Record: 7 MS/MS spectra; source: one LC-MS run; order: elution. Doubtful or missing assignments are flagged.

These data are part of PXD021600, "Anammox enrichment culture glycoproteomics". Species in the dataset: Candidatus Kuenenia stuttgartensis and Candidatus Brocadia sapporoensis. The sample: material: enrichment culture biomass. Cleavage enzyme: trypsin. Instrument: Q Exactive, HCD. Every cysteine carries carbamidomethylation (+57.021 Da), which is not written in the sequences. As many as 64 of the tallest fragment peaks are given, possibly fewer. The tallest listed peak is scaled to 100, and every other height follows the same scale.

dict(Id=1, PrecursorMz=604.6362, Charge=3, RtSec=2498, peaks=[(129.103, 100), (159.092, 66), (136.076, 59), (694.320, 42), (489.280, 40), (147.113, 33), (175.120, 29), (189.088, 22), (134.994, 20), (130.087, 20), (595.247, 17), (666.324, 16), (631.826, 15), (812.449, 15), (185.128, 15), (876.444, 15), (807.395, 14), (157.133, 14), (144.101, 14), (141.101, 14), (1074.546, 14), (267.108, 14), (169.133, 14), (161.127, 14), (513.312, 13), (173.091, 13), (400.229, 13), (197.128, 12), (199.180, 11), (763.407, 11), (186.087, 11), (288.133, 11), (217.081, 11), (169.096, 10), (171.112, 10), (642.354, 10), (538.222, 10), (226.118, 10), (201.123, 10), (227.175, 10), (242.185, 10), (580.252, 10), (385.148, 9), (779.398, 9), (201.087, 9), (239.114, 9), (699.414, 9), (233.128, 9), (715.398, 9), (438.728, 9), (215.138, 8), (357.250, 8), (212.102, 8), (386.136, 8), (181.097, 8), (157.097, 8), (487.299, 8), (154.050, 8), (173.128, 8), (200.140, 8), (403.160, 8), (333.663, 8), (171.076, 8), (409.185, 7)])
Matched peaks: {"y(1)": 147.113, "y(6)": 779.398, "y(7)": 876.444, "y(7)++": 438.728, "b(4)": 409.185, "b(5)": 538.222, "b(6)": 595.247, "b(7)": 694.320, "b(8)": 807.395, "y(1)-H2O": 129.103, "y(1)-NH3": 130.087, "y(6)-CH4SO": 715.398, "y(7)-CH4SO": 812.449, "a(7)": 666.324}
Best match: AAEHEGVIEPTQE[Methyl]LM[Oxidation]K
Probability: 0.85
Other contenders: none
Modifications: methylation on E13 and oxidation on M15
Theoretical neutral mass: 1810.8771 Da

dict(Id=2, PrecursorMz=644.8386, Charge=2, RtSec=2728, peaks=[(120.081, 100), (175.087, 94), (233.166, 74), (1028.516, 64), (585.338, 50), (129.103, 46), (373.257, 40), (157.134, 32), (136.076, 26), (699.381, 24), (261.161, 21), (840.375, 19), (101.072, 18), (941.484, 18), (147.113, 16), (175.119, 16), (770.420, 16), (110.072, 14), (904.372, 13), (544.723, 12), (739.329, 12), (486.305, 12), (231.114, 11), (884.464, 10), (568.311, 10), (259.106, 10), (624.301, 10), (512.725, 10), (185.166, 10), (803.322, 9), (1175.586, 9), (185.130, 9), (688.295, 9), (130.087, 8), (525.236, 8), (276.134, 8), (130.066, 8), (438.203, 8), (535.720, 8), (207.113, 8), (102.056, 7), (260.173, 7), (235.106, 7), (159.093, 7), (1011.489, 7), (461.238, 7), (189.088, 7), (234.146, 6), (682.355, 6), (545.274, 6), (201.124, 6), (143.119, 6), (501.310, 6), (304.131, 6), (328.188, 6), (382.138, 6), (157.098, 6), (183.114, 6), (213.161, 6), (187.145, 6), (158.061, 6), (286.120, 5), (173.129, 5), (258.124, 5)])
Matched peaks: {"y(1)": 175.119, "y(5)": 585.338, "y(6)": 699.381, "y(7)": 770.420, "y(8)": 884.464, "y(9)": 941.484, "y(10)": 1028.516, "y(11)": 1175.586, "b(2)": 261.161, "y(5)-NH3": 568.311, "y(6)-NH3": 682.355, "y(10)-NH3": 1011.489, "a(2)": 233.166, "internal LA-CO": 157.134, "internal LA": 185.130, "internal FS-CO": 207.113, "internal FS": 235.106, "internal SGN": 259.106, "imm F": 120.081}
Best match: IFSGNANPD[Methyl]LAR
Probability: 0.40
Other contenders: IFSGNANPDLAR[Methyl] (0.15)
The site of the modification is ambiguous.

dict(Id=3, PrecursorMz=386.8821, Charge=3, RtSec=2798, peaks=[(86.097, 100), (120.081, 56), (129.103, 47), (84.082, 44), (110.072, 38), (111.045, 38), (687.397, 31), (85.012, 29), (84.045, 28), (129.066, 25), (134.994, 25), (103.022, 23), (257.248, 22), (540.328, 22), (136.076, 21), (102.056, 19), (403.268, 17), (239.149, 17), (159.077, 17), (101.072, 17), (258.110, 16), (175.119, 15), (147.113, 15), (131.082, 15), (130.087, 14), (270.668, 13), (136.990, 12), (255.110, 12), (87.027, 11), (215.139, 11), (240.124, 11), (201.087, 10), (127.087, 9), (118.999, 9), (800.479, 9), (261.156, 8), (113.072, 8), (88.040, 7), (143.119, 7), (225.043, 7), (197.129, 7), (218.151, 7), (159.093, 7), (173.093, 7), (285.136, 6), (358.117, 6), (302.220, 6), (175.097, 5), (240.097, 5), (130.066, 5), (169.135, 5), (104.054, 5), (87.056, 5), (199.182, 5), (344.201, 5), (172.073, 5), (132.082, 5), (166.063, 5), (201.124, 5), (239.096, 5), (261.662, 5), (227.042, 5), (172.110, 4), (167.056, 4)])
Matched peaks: {"y(2)": 302.220, "y(3)": 403.268, "y(4)": 540.328, "y(4)++": 270.668, "y(5)": 687.397, "y(5)++": 344.201, "y(6)": 800.479, "b(2)": 159.077, "y(1)-NH3": 172.110, "y(4)-H2O++": 261.662, "a(2)": 131.082, "internal GAE-H2O": 240.097, "internal GAE": 258.110, "imm E-H2O": 84.045, "imm L/I": 86.097, "imm E": 102.056, "imm H": 110.072, "imm F": 120.081}
Best match: TGAEIFHTLR[Methyl]
Probability: 0.75
Other contenders: none

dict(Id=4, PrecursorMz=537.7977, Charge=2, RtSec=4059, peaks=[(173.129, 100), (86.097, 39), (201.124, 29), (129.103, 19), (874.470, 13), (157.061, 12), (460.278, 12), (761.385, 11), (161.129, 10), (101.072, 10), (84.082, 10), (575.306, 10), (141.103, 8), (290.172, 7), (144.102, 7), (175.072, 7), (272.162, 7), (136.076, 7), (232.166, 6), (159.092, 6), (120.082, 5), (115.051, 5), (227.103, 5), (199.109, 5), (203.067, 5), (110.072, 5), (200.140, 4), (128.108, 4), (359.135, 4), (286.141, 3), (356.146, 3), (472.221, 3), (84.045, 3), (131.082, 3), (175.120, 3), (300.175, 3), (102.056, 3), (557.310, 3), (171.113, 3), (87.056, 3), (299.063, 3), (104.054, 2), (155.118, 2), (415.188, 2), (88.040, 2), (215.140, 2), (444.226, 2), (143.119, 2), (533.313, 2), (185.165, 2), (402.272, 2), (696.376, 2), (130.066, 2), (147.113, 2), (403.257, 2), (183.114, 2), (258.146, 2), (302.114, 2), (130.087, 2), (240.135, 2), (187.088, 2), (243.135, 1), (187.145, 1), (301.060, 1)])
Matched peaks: {"y(1)": 147.113, "y(2)": 290.172, "y(3)": 403.257, "y(4)": 460.278, "y(5)": 575.306, "y(6)": 761.385, "y(7)": 874.470, "b(2)": 201.124, "y(1)-H2O": 129.103, "y(1)-NH3": 130.087, "y(2)-H2O": 272.162, "b(2)-H2O": 183.114, "a(2)": 173.129, "internal GL-CO": 143.119, "internal GL": 171.113, "internal DGL": 286.141, "internal WD": 302.114, "internal WDG": 359.135, "internal LWDG": 472.221, "imm K-NH3": 84.082, "imm L/I": 86.097, "imm D": 88.040, "imm W": 159.092}
Best match: TVLWDGLE[Methyl]K
Probability: 0.85
Other contenders: none
Modifications: methylation on E8
Theoretical neutral mass: 1073.5757 Da

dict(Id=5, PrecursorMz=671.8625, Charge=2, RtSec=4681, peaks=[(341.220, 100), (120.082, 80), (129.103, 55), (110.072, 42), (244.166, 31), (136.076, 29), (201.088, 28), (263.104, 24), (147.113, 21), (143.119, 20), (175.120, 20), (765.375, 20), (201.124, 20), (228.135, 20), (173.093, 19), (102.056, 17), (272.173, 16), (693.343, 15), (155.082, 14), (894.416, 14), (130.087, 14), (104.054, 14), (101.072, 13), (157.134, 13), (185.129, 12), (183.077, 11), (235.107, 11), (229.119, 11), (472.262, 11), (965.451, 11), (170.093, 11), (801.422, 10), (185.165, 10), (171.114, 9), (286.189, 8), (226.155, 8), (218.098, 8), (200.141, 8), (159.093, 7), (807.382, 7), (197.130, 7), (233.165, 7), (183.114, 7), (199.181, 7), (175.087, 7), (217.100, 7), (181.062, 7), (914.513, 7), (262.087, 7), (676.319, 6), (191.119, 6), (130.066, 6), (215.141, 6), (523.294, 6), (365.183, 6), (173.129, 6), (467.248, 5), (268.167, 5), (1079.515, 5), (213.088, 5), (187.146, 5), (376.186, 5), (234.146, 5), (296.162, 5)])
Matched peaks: {"y(1)": 147.113, "y(2)": 244.166, "y(3)": 341.220, "y(4)": 472.262, "y(7)": 801.422, "y(8)": 914.513, "b(2)": 201.088, "y(1)-H2O": 129.103, "y(1)-NH3": 130.087, "y(2)-H2O": 226.155, "b(2)-H2O": 183.077, "b(3)-H2O": 296.162, "b(5)-H2O": 523.294, "a(1)": 102.056, "a(2)": 173.093, "imm M": 104.054}
Best match: EALNLESIMPPK isolated at M+1
Probability: 0.99
Other contenders: none
Modifications: none
Theoretical neutral mass: 1340.7010 Da

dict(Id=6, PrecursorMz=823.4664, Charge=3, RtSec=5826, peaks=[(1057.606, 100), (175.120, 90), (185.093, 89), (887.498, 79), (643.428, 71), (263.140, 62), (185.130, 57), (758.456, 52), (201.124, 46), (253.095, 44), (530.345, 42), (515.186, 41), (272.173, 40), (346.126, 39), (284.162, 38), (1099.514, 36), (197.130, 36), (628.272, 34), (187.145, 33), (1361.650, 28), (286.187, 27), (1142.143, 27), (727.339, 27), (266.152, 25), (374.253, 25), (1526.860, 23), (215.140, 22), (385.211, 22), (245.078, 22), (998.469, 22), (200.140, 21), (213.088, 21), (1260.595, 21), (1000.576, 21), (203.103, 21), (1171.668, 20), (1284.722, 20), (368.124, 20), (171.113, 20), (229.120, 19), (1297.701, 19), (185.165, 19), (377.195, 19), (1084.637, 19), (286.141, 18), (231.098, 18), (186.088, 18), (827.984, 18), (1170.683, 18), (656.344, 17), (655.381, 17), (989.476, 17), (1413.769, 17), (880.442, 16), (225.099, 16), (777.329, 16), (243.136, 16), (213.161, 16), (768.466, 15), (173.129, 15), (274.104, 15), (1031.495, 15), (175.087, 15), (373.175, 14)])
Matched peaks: {"y(1)": 175.120, "y(3)": 374.253, "y(5)": 530.345, "y(6)": 643.428, "y(7)": 758.456, "y(8)": 887.498, "y(9)": 1000.576, "y(10)": 1057.606, "y(11)": 1170.683, "y(12)": 1284.722, "y(13)": 1413.769, "y(14)": 1526.860, "y(15)++": 827.984, "y(21)++": 1142.143, "b(2)": 185.130, "b(12)": 1297.701, "y(2)-NH3": 286.187, "internal DLG": 286.141, "internal TED": 346.126, "internal DLGV": 385.211}
Best match: AITEDLGLKLENIGIEDLGVAKR isolated at M+1
Probability: 0.99
Other contenders: none
Modifications: none
Theoretical neutral mass: 2466.3694 Da

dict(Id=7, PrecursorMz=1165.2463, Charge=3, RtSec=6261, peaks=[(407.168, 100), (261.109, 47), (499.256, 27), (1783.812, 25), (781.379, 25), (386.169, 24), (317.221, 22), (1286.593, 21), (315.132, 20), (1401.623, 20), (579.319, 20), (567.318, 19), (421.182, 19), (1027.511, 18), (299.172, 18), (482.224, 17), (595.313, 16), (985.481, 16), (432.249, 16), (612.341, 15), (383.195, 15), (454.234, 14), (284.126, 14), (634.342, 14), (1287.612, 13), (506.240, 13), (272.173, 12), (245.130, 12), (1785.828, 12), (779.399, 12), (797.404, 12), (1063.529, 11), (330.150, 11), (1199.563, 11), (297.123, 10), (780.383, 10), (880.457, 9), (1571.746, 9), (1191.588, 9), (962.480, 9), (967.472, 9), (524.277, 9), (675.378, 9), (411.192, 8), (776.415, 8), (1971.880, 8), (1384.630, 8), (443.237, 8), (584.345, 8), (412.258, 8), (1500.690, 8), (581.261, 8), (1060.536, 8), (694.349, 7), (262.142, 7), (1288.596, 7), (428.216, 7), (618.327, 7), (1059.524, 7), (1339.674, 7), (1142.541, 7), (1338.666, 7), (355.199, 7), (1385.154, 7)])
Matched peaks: {"y(3)": 317.221, "y(4)": 432.249, "y(5)": 579.319, "y(6)": 694.349, "y(7)": 781.379, "y(8)": 880.457, "y(9)": 1027.511, "y(10)": 1142.541, "y(11)": 1199.563, "y(12)": 1286.593, "y(13)": 1401.623, "y(14)": 1500.690, "y(15)": 1571.746, "y(17)": 1783.812, "y(19)": 1971.880, "y(25)++": 1384.630, "b(4)": 428.216, "b(5)": 499.256, "b(6)": 612.341, "b(4)-NH3": 411.192, "b(5)-NH3": 482.224, "b(6)-NH3": 595.313, "a(6)": 584.345, "internal PDA": 284.126, "internal AEN-H2O": 297.123, "internal NAL": 299.172, "internal AEN": 315.132, "internal PDAV": 383.195, "internal AENA": 386.169, "internal NALL": 412.258, "internal PFFN": 506.240, "internal PFFNK": 634.342, "internal PFFNKY": 797.404}
Best match: IAENALLPFFNKYSTPDAVDSGDFVSDFDGIK isolated at M+1
Probability: 0.95
Other contenders: IAENALLPFFN[Deamidated]KYSTPDAVDSGDFVSDFDGIK (0.05)
Either deamidation, or the instrument picked a heavier isotope.
Modifications: none
Theoretical neutral mass: 3491.6773 Da